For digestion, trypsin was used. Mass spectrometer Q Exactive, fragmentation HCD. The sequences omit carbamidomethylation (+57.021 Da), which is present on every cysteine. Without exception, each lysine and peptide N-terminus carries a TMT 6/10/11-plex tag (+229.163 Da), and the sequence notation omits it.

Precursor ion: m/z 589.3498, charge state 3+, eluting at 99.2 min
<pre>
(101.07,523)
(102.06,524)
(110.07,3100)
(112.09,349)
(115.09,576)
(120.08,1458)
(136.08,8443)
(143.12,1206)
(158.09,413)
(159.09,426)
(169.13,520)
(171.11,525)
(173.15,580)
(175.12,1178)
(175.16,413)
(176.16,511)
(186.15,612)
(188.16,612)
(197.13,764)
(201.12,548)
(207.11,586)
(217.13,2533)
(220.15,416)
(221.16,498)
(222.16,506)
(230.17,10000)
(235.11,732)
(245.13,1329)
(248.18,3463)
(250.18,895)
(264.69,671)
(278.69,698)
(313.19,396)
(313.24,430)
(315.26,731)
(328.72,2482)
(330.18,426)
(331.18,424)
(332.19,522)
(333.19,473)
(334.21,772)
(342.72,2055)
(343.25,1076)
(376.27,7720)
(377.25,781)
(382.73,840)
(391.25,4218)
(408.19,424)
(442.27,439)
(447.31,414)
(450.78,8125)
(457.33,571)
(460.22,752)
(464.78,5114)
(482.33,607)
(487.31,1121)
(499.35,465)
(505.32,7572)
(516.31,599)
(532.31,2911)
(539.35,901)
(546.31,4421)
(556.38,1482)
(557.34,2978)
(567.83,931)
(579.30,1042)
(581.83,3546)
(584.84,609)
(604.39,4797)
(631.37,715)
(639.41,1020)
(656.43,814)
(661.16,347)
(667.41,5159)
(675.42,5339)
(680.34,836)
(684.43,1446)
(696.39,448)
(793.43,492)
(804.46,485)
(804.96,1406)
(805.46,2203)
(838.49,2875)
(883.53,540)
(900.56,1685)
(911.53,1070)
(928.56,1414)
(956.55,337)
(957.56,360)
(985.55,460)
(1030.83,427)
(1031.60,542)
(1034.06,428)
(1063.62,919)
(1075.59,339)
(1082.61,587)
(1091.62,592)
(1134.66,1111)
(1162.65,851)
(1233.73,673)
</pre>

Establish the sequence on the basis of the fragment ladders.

For the precursor at m/z 589.3498 in charge state 3+, the neutral mass is 1765.028 Da.

y ladder as read from the C-terminus, with water plus a proton (19.018) as the base:
y1 376.27: +357.25 = K(+229.16)
y2 505.32: +129.05 = E
y3 604.39: +99.07 = V
y4 675.42: +71.03 = A
y5 838.49: +163.07 = Y
y6 985.55: +147.06 = F
y7 1082.61: +97.06 = P
The whole peptide (MH+) lies 683.42 above the last y ion, matching an unassigned stretch

b series, read from the N-terminus, beginning at a proton (1.007):
b1 343.25: +342.24 = L/I with the terminal +229.16
b2 499.35: +156.10 = R
b3 556.38: +57.03 = G
b4 684.43: +128.05 = Q
b6 928.56: +244.13 = maybe F + P, or L/I + M; order not shown
b7 1091.62: +163.06 = Y
b8 1162.65: +71.03 = A
Difference between MH+ less water and the last b ion: 585.37 = an unassigned stretch

LRGQPFYAVEK is the matched peptide, and its calculated mass is 1765.029 Da. The ladders do not distinguish L from I.

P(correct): 0.99
Identified fragments: tag ion 230.17, Y immonium 136.08, y1 376.27, y2 505.32, y4 675.42, b4-NH3 667.41, b6++ 464.78, y3 604.39, b7++ 546.31, b5++ 391.25, b8++ 581.83, y5 838.49, int PF-CO 217.13, b4++ 342.72, a6 900.56, b3 556.38, F immonium 120.08, b4 684.43, b6 928.56, int PF 245.13, int AV-CO 143.12, y2-H2O 487.31, a8 1134.66, b1 343.25, b6-NH3 911.53, a7 1063.62, b3-NH3 539.35, b2++ 250.18, b8 1162.65, b5-NH3++ 382.73, a4 656.43, b4-NH3++ 334.21, int YA 235.11, a1 315.26, b9++ 631.37, b3++ 278.69, b2-NH3 482.33, b7 1091.62, y7 1082.61, int YA-CO 207.11, int AV 171.11, E immonium 102.06, Q immonium 101.07, b2 499.35, y6 985.55, int PFY 408.19, R-NH3 immonium 112.09